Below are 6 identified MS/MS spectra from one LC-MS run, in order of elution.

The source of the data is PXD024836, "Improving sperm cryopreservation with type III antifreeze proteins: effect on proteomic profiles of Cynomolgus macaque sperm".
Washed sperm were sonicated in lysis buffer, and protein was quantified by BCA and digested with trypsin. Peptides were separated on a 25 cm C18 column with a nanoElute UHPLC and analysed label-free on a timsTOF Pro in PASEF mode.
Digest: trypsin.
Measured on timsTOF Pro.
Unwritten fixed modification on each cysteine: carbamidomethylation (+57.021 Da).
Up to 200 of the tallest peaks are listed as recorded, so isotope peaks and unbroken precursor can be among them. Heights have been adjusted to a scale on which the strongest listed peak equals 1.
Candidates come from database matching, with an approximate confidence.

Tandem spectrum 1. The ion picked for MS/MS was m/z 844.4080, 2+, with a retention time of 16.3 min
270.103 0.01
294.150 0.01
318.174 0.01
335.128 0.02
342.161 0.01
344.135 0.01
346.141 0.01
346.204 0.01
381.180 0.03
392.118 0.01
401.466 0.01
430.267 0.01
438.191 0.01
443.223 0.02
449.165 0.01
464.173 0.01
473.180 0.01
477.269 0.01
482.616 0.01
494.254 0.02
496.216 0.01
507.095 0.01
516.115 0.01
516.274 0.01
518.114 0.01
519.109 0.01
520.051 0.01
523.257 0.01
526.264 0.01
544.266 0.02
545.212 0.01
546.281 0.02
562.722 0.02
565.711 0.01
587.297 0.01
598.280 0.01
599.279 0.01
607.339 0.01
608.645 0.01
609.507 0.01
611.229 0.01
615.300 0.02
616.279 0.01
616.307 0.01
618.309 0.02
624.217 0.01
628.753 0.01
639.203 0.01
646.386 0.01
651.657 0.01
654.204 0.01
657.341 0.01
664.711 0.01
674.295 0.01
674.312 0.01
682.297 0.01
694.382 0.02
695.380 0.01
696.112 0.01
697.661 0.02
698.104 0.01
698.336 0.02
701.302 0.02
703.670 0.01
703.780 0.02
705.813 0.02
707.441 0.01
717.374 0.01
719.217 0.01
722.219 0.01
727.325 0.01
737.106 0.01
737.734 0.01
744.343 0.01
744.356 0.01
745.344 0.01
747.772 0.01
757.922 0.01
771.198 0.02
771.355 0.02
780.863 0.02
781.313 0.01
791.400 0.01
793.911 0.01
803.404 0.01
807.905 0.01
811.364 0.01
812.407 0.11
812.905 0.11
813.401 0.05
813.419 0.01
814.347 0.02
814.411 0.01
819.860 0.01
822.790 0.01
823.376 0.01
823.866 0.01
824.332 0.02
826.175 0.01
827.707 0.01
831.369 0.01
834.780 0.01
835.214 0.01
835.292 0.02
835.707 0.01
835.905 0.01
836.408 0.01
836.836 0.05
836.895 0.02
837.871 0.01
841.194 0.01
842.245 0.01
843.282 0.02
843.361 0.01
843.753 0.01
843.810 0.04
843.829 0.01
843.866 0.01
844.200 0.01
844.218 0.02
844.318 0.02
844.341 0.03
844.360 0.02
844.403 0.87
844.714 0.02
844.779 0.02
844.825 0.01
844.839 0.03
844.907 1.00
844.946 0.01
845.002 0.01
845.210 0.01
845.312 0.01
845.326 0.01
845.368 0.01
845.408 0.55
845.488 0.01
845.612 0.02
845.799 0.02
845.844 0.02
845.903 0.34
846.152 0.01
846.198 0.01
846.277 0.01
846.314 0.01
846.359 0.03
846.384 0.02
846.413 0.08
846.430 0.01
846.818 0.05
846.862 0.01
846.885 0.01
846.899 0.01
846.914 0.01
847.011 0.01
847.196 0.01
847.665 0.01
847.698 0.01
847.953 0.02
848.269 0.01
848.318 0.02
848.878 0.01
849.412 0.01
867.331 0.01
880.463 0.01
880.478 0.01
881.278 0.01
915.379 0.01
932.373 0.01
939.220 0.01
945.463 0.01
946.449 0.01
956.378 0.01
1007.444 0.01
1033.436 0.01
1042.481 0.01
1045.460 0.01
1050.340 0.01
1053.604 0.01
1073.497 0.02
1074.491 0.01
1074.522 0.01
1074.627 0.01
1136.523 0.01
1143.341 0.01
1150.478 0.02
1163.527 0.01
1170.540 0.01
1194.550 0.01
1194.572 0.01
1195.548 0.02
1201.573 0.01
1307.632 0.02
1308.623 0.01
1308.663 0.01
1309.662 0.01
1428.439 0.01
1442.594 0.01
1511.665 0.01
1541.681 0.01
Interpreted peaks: 294.150: y2, 381.180: y3, 443.223: b4, 494.254: y4, 516.274: a5, 526.264: b5-H2O, 544.266: b5, 598.280: b6-NH3, 607.339: y5, 615.300: b6, 616.307: b6 M+1, 694.382: y6, 695.380: y6 M+1, 727.325: b7-NH3, 744.343: b7, 745.344: b7 M+1, 771.355: b14^2+, 812.407: parent-CH4SO^2+, 812.905: parent-CH4SO^2+ M+1, 813.401: parent-CH4SO^2+ M+2, 814.347: b8-NH3, 831.369: b8, 835.905: parent-NH3^2+, 836.408: parent-NH3^2+ M+1, 844.403: parent^2+, 880.463: y8-CH4SO, 1073.497: y9, 1194.550: b11, 1307.632: b12, 1541.681: b14
Suggested sequence: KAQDTAESYSLISM[+15.9949]K, 0.90
Precursor error: -7.1 ppm
Measured neutral mass: 1686.801 Da

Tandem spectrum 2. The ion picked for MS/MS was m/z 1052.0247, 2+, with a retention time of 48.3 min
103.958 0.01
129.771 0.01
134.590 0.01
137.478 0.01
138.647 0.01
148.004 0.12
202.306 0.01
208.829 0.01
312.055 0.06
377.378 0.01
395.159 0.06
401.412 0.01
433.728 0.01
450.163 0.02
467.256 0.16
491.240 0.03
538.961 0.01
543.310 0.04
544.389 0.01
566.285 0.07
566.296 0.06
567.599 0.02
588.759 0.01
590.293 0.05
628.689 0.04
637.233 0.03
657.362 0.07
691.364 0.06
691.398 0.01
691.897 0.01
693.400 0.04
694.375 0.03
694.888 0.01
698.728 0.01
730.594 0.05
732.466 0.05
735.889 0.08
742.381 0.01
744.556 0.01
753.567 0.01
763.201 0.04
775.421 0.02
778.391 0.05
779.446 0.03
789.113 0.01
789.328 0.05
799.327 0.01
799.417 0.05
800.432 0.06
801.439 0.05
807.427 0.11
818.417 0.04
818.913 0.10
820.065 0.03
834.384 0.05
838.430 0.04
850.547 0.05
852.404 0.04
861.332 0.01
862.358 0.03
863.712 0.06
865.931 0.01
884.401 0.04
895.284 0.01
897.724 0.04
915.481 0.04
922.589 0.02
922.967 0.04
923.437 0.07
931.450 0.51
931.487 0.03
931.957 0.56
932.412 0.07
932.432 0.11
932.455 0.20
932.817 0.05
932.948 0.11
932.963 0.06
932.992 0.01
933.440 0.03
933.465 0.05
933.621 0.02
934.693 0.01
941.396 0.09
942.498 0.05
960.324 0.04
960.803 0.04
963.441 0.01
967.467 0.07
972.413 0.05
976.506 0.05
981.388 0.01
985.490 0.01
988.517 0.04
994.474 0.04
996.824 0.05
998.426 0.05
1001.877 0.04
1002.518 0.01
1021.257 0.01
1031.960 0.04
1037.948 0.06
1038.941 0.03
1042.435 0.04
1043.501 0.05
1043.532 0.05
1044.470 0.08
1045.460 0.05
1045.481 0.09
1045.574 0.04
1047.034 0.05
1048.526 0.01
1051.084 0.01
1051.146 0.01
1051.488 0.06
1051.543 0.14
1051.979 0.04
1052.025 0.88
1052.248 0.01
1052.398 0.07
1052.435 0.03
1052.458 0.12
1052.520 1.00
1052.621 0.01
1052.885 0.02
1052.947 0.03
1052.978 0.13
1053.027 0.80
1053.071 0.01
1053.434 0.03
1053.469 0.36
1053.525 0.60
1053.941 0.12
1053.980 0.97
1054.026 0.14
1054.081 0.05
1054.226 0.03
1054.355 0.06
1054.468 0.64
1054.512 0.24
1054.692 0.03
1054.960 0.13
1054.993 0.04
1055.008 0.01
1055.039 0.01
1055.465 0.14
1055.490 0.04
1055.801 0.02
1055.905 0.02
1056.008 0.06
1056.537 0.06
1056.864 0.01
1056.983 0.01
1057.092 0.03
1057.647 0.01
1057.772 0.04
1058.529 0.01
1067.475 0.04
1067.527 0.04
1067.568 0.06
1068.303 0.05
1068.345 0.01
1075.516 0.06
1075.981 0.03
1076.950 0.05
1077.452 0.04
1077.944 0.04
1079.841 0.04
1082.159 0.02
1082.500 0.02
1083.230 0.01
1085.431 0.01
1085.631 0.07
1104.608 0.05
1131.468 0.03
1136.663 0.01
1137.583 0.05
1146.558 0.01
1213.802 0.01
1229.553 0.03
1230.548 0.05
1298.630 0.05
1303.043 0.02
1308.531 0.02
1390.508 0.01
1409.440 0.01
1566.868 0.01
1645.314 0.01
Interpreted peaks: 467.256: b4, 491.240: y4, 807.427: b8, 818.913: y15^2+, 838.430: y7, 931.450: y17^2+, 931.957: y17^2+ M+1, 932.455: y17^2+ M+2, 932.963: y17^2+ M+3, 967.467: y8, 1043.501: parent-NH3^2+, 1052.025: parent^2+, 1082.500: y9
Suggested sequence: LQPQPSGVTIDESFITENK, 0.90
Precursor error: -8.7 ppm
Measured neutral mass: 2102.035 Da

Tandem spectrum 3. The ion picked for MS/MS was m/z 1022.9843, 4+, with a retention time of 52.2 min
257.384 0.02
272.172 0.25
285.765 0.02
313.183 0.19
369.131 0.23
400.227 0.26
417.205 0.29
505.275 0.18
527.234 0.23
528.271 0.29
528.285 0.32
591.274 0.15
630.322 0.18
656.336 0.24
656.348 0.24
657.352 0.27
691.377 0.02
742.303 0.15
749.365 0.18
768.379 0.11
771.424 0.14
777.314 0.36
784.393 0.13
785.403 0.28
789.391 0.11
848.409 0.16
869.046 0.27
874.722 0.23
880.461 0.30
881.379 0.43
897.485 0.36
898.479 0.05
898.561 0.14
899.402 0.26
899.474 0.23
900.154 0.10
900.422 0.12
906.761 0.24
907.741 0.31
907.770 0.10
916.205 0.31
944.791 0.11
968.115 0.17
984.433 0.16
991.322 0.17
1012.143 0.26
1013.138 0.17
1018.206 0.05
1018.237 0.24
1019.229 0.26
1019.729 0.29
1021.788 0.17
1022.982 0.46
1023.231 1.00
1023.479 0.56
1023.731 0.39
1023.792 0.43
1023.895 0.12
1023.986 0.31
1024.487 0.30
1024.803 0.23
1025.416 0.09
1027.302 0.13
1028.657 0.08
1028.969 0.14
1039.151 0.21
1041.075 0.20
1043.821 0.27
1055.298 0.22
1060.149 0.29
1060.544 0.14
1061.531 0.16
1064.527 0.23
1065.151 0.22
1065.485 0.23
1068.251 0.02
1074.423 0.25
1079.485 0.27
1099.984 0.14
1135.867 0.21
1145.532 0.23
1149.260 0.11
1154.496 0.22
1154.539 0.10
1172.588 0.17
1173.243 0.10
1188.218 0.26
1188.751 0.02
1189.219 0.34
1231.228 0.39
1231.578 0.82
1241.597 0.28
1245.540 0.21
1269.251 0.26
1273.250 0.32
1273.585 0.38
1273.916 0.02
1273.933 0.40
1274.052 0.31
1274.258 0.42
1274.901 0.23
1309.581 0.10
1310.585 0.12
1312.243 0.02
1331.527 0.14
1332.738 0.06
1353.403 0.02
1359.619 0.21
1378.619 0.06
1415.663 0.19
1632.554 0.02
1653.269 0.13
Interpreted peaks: 272.172: y2, 313.183: internal-LAQ, 369.131: b3, 400.227: y3, 527.234: b10^2+, 528.285: y4, 630.322: y10^2+, 656.348: y5, 784.393: y6, 880.461: y7-NH3, 881.379: b8-H2O, 897.485: y7, 899.402: b8, 1022.982: parent^4+, 1023.231: parent^4+ M+1, 1023.479: parent^4+ M+2, 1023.731: parent^4+ M+3, 1060.544: y8, 1154.539: b11, 1273.250: b35^3+, 1273.585: b35^3+ M+1, 1273.916: b35^3+ M+2, 1309.581: b25^2+, 1415.663: b27^2+, 1653.269: b31^2+
Suggested sequence: ACHTSQLTPGTPPPSSLHACTTGEEVLAQYLQQQQPR, 0.90
Precursor error: -9.8 ppm
Measured neutral mass: 4087.908 Da

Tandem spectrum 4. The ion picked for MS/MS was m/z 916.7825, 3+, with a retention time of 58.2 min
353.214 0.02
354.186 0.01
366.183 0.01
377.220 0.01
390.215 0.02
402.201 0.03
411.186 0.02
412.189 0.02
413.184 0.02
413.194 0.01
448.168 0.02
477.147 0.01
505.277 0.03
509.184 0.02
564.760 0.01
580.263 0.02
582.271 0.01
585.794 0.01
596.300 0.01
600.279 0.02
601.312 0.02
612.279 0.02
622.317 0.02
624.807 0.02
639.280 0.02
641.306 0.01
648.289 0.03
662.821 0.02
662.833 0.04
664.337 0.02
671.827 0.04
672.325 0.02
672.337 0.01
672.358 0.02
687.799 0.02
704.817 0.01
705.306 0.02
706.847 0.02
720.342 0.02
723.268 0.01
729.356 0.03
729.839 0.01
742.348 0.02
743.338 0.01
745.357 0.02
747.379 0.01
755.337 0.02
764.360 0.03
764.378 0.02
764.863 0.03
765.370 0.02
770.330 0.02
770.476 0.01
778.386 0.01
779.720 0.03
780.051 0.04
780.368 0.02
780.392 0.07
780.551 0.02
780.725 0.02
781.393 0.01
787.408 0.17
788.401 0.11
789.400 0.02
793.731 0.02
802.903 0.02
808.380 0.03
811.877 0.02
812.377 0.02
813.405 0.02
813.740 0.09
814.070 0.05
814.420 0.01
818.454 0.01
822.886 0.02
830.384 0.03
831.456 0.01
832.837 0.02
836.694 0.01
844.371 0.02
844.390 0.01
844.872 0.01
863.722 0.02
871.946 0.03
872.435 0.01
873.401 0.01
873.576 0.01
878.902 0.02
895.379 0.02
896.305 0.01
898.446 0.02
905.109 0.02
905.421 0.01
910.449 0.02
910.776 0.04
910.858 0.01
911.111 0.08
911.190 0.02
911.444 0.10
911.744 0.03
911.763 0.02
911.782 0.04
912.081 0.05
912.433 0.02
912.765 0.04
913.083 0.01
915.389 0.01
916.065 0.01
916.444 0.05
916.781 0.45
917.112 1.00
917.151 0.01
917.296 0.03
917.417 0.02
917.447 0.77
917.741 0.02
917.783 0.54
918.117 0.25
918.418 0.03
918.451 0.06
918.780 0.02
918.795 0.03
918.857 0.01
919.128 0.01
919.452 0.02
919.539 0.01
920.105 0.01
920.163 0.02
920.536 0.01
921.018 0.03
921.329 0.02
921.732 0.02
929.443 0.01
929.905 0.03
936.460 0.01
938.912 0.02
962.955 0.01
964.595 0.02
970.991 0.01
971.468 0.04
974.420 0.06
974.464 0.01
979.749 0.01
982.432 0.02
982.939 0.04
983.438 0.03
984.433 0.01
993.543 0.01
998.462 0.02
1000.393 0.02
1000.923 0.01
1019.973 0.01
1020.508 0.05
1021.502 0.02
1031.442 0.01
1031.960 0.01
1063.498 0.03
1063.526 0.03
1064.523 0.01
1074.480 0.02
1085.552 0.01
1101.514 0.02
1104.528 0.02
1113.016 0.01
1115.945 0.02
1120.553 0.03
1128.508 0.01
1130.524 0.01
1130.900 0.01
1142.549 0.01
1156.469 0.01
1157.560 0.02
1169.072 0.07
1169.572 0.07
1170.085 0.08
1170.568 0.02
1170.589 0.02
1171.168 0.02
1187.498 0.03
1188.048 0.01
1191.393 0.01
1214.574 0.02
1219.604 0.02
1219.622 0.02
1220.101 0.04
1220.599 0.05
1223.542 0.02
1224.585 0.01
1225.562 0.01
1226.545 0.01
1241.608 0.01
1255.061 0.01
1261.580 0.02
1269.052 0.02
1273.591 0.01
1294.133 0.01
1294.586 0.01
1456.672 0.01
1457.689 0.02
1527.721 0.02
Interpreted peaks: 580.263: b5, 779.720: y20^3+, 780.051: y20^3+ M+1, 780.392: y20^3+ M+2, 780.725: y20^3+ M+3, 802.903: y13^2+, 808.380: b7, 811.877: b14-H2O^2+, 812.377: b14-H2O^2+ M+1, 813.405: y21^3+, 910.776: parent-H2O^3+, 911.111: parent-NH3^3+, 911.444: parent-NH3^3+ M+1, 911.782: parent-NH3^3+ M+2, 916.781: parent^3+, 917.112: parent^3+ M+1, 970.991: y16^2+, 993.543: y8, 1020.508: y17^2+, 1120.553: y19^2+, 1169.072: y20^2+, 1169.572: y20^2+ M+1, 1219.604: y10-H2O, 1219.622: y21^2+
Suggested sequence: YFTPAEVAQHNRPEDLWVSYLGR, 0.90
Precursor error: -7.2 ppm
Measured neutral mass: 2747.326 Da
Probably co-isolated: AYHEQLSVAEITNACFEPANQMVK/3 at m/z 917.42, with 377.220: y3, 505.277: y4, 742.348: b6, 787.408: y7, 916.444: y8, 1223.542: y10, 1241.608: b11, 1527.721: b14

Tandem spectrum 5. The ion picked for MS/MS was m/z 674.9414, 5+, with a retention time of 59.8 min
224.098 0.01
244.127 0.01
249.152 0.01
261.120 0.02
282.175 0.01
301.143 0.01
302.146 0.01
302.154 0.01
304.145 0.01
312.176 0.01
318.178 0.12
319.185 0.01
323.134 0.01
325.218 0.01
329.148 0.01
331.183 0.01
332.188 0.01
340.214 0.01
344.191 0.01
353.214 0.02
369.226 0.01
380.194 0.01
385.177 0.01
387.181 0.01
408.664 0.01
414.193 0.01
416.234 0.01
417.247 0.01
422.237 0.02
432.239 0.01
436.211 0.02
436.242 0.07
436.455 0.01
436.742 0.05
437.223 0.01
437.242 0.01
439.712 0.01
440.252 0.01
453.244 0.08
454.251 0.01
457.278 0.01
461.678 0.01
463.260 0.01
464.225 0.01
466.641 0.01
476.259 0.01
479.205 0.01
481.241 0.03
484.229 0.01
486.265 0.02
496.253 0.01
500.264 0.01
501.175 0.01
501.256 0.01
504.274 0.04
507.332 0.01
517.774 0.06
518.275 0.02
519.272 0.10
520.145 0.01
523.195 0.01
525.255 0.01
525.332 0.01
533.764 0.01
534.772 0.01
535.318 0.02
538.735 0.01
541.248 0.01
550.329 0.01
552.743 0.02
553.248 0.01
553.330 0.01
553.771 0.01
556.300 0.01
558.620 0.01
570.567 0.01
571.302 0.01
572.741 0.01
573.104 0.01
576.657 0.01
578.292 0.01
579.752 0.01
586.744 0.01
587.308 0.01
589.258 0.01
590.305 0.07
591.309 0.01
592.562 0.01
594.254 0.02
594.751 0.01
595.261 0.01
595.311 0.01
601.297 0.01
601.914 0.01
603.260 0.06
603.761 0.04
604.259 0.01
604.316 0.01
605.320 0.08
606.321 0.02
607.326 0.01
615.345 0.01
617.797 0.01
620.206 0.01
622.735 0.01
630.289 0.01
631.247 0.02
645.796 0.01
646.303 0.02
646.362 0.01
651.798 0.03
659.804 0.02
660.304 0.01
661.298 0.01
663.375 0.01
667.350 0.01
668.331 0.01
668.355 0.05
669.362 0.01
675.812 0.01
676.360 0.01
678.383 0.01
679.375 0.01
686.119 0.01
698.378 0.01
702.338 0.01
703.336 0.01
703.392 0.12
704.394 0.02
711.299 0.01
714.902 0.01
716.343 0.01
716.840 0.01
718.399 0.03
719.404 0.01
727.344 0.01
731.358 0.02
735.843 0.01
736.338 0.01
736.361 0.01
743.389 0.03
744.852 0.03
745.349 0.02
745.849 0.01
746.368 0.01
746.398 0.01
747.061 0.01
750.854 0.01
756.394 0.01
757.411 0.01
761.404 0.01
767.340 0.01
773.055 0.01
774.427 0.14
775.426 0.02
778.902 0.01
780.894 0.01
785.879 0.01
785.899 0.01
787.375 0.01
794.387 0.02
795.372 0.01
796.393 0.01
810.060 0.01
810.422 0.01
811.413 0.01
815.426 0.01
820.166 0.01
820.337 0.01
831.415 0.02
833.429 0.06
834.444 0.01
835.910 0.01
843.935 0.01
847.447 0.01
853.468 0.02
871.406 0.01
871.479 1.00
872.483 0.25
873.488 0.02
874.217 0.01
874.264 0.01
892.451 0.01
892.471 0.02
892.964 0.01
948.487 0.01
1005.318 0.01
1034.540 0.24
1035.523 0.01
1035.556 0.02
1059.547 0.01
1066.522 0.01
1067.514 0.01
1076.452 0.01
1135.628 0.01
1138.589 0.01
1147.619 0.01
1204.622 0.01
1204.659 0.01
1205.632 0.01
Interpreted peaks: 244.127: b2, 332.188: y3, 479.205: b8^2+, 486.265: y5-H2O, 504.274: y5, 553.771: y10^2+, 587.308: y6-H2O, 594.254: b10-H2O^2+, 594.751: b10-H2O^2+ M+1, 595.311: y16^3+, 603.260: b10^2+, 603.761: b10^2+ M+1, 604.259: b10^2+ M+2, 605.320: y6, 606.321: y6 M+1, 607.326: y6 M+2, 617.797: y11^2+, 659.804: b11^2+, 660.304: b11^2+ M+1, 716.343: b12^2+, 716.840: b12^2+ M+1, 718.399: y7, 719.404: y7 M+1, 735.843: b13-H2O^2+, 744.852: b13^2+, 745.349: b13^2+ M+1, 745.849: b13^2+ M+2, 785.879: b14-NH3^2+, 794.387: b14^2+, 815.426: y8-H2O, 820.337: b7, 833.429: y8, 843.935: y15^2+, 892.471: y16^2+
Suggested sequence: KDEFDNAHFTLLGVPNKPLQCLDITATGQK, 0.90
Precursor error: -9.5 ppm
Measured neutral mass: 3369.671 Da

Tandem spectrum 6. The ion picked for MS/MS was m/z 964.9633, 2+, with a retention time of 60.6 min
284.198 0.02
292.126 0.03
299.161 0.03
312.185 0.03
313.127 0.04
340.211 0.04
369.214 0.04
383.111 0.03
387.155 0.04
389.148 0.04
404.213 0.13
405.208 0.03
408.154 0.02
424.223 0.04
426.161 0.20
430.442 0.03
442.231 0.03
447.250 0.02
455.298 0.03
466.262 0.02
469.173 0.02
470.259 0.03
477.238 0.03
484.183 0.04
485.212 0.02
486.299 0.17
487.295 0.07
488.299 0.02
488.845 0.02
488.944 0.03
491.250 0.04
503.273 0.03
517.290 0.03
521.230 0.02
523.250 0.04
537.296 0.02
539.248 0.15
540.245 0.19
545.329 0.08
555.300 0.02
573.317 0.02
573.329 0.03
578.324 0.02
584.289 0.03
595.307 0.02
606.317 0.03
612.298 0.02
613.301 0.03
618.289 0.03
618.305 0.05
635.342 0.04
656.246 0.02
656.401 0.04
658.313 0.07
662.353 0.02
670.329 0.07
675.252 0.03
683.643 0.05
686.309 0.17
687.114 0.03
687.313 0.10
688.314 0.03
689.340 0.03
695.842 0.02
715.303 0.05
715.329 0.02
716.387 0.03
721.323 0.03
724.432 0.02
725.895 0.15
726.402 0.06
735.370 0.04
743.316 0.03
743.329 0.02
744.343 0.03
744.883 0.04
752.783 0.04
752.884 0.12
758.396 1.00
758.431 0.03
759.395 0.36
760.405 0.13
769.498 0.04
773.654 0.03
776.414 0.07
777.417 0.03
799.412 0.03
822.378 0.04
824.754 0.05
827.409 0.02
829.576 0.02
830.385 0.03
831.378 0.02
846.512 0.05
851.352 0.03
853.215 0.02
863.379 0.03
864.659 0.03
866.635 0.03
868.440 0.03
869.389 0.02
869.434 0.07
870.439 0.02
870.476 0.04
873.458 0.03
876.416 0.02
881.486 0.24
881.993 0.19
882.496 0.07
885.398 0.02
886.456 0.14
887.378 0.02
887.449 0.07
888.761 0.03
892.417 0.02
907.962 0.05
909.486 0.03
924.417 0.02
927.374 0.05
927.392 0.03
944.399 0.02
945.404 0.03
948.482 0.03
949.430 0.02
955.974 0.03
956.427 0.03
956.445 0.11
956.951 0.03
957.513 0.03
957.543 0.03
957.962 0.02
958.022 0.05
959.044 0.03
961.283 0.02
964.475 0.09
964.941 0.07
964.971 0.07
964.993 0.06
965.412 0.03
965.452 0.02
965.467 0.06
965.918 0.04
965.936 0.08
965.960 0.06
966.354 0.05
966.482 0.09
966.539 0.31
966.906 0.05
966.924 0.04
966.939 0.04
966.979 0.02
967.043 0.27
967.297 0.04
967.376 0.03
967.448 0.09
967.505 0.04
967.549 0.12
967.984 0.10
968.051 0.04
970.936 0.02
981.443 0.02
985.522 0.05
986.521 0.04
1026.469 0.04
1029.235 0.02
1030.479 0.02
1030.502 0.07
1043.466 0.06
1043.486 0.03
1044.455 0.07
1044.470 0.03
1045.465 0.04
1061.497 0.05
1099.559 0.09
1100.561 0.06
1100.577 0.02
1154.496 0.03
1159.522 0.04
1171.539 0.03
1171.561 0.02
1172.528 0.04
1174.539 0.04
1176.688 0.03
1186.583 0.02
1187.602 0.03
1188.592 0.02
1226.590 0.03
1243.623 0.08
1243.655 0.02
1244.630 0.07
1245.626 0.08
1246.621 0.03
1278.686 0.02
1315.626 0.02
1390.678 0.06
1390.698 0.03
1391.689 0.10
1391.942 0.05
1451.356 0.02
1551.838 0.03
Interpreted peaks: 292.126: internal-FGS, 404.213: y3, 405.208: internal-LFGS, 408.154: b3-H2O, 426.161: b3, 517.290: y4, 521.230: b4-H2O, 539.248: b4, 613.301: y12-H2O^2+, 658.313: a5, 686.309: b5, 687.313: b5 M+1, 688.314: b5 M+2, 695.842: y13^2+, 743.329: b6, 758.396: y7, 759.395: y7 M+1, 760.405: y7 M+2, 868.440: y8-H2O, 869.434: y8-NH3, 870.439: y8-NH3 M+1, 886.456: y8, 927.374: b8-NH3, 944.399: b8, 945.404: b8 M+1, 955.974: parent-H2O^2+, 956.445: parent-NH3^2+, 956.951: parent-NH3^2+ M+1, 967.505: y9-H2O, 985.522: y9, 986.521: y9 M+1, 1043.466: b9, 1044.470: b9 M+1, 1045.465: b9 M+2, 1099.559: y10, 1100.561: y10 M+1, 1154.496: b10-NH3, 1171.539: b10, 1186.583: y11, 1226.590: y12-NH3, 1243.623: y12, 1244.630: y12 M+1, 1245.626: y12 M+2, 1246.621: y12 M+3, 1390.678: y13, 1391.689: y13 M+1
Suggested sequence: DFYLFGSNVQPGSIEQK, 0.99
Precursor error: -10.1 ppm
Measured neutral mass: 1927.912 Da